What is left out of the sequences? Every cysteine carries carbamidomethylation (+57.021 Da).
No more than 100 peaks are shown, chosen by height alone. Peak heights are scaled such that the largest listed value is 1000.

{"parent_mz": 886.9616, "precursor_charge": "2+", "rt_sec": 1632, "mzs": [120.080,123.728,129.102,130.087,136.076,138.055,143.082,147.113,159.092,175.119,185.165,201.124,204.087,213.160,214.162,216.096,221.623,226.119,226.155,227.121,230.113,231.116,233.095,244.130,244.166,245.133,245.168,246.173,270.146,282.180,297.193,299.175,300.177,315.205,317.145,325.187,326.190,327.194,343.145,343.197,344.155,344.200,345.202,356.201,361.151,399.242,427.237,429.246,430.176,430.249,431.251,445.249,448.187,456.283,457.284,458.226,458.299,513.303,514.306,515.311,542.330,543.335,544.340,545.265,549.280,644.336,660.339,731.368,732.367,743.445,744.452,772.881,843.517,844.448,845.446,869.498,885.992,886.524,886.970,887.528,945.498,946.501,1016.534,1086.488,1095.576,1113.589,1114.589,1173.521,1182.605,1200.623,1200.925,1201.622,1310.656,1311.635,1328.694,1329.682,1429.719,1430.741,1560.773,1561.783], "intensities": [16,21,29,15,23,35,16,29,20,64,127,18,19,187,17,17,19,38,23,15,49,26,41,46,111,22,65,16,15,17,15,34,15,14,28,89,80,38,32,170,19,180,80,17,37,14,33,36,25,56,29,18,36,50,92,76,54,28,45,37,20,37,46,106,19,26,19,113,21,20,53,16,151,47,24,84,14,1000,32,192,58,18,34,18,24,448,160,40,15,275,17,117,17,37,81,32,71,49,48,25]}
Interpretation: IVMTQSPATLSVSPGER - 99%
Mods: none
Precursor error: -2.9 ppm
Matched intensity: 43%
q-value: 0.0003
Neutral mass: 1771.909 Da
Peptide ends: one end was not made by the enzyme
Order not fixed by the main ion series: I1-V2, S13-E16
Annotation:
- y1, 175.119
- a2, 185.165
- int(LS), 201.124
- b2, 213.160
- b2 iso1, 214.162
- int(QS), 216.096
- int(TQ), 230.113
- int(VM), 231.116
- int(MT), 233.095
- int(PAT), 270.146
- int(TQS), 317.145
- int(MTQ-18), 343.145
- y3-17, 344.155
- b3, 344.200
- b3 iso1, 345.202
- int(MTQ), 361.151
- b4-18, 427.237
- b4, 445.249
- int(MTQS), 448.187
- y5, 545.265
- y6, 644.336
- b6, 660.339
- y7, 731.368
- y7 iso1, 732.367
- y8, 844.448
- y8 iso1, 845.446
- prec(2+), 886.970
- y9, 945.498
- y9 iso1, 946.501
- y10, 1016.534
- y11-18, 1095.576
- y11, 1113.589
- y11 iso1, 1114.589
- y12-18, 1182.605
- y12, 1200.623
- y12 iso1, 1201.622
- y14, 1429.719
- y15, 1560.773
- y15 iso1, 1561.783

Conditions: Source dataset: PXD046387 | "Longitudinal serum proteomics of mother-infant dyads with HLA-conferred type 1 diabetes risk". Sample: Homo sapiens. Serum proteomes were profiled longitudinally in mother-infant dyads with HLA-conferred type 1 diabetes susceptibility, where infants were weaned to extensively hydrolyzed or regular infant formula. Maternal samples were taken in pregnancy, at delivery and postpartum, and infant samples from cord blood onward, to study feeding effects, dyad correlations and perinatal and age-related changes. For digestion, trypsin was used. The peptide ions were fragmented by HCD; the mass spectrometer was Q Exactive HF.